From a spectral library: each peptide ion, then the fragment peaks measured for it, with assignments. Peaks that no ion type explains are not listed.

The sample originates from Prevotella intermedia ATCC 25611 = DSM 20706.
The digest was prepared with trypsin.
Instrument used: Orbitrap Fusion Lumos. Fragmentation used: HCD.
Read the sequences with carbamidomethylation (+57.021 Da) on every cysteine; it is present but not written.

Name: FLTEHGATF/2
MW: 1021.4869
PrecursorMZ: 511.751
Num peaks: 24
86.096 23 imm L/I
110.071 10 imm H
120.080 100 imm F
166.086 30 y(1)
233.165 54 a(2)
261.160 12 b(2)
266.125 4 internal HGA
267.134 11 y(2)
367.173 2 internal HGAT
368.156 8 internal TEH
425.179 5 internal TEHG
514.241 4 y(5)-H2O
532.252 15 y(5)
600.313 3 a(5)
628.308 3 b(5)
685.331 5 b(6)
728.376 4 a(7)
738.358 2 b(7)-H2O
744.333 8 y(7)-H2O
756.369 8 b(7)
762.343 27 y(7)
839.409 6 b(8)-H2O
857.415 6 b(8)
875.430 9 y(8)
Conf.: 99%

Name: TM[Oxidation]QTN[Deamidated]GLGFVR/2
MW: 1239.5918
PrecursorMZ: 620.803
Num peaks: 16
86.096 20 imm L/I
101.071 12 imm Q
120.081 23 imm F
175.119 31 y(1)
185.092 34 b(2)-CH4SO
249.090 66 b(2)
377.149 18 b(3)
478.277 31 y(4)
591.361 13 y(5)
648.383 86 y(6)
763.409 100 y(7)
864.457 86 y(8)
974.504 17 y(9)-H2O
975.496 40 y(9)-NH3
992.515 91 y(9)
993.515 93 y(9) iso1
Conf.: 99%

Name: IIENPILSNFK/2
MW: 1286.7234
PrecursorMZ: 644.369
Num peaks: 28
120.081 7 imm F
129.102 9 y(1)-H2O
147.113 10 y(1)
183.149 11 internal PI-CO
199.181 100 a(2)
211.144 8 internal PI
226.083 8 internal EN-H2O
227.176 42 b(2)
243.134 10 internal IE
244.093 11 internal EN
294.182 7 y(2)
324.229 5 internal PIL
356.218 10 b(3)
357.177 5 internal IEN
408.225 11 y(3)
409.743 15 y(7)²⁺
454.230 6 internal IENP
495.257 29 y(4)
608.341 34 y(5)
635.860 5 parent-NH3²⁺
721.425 7 y(6)
801.456 5 y(7)-NH3
818.478 61 y(7)
932.520 20 y(8)
1043.556 5 y(9)-H2O
1061.563 39 y(9)
1174.650 5 y(10)
1175.650 7 y(10) iso1
Conf.: 99%